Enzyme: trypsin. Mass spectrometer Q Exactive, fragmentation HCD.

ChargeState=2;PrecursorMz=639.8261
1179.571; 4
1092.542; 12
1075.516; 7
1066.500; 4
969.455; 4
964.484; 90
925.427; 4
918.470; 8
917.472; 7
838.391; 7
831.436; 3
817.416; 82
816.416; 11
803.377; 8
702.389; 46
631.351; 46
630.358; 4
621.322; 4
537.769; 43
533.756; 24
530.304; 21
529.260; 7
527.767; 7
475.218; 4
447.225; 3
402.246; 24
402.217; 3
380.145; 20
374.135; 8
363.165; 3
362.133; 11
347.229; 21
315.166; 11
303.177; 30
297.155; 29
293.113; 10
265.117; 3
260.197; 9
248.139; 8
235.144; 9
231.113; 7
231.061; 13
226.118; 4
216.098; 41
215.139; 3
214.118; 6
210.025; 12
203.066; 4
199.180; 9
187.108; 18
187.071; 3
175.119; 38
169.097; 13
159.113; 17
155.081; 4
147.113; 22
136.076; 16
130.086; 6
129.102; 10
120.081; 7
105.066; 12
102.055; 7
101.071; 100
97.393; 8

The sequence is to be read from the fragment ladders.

The precursor m/z of 639.8261 at charge 2+ translates to a neutral mass of 1277.638 Da.

y ladder (C-terminus first), start = water + proton (19.018):
y1 175.119: +156.101 = R
y2 303.177: +128.058 = Q
y3 402.246: +99.069 = V
y4 530.304: +128.058 = Q
y5 631.351: +101.047 = T
y6 702.389: +71.038 = A
y7 817.416: +115.027 = D
y8 964.484: +147.068 = F
y9 1092.542: +128.058 = Q
y10 1179.571: +87.029 = S
Interval from the last y ion to the full peptide (MH+): 99.07 = V

Start at 1.007 (a proton) and follow the b series from the N-terminus:
b2 187.108: +186.101 = a gap consistent with S + V
b3 315.166: +128.058 = Q

Sequence matched: VSQFDATQVQR (theoretical mass 1277.636 Da).

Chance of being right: 99%
Assigned peaks:
* 175.119 = y1
* 303.177 = y2
* 402.246 = y3
* 530.304 = y4
* 631.351 = y5
* 702.389 = y6
* 817.416 = y7
* 964.484 = y8
* 1092.542 = y9
* 1179.571 = y10
* 187.108 = b2
* 315.166 = b3
* 1075.516 = y9-17
* 537.769 = y9-18^2+
* 169.097 = b2-18
* 297.155 = b3-18
* 159.113 = a2
* 187.071 = int(DA)
* 216.098 = int(SQ)
* 363.165 = int(SQF)
* 101.071 = imm Q
* 120.081 = imm F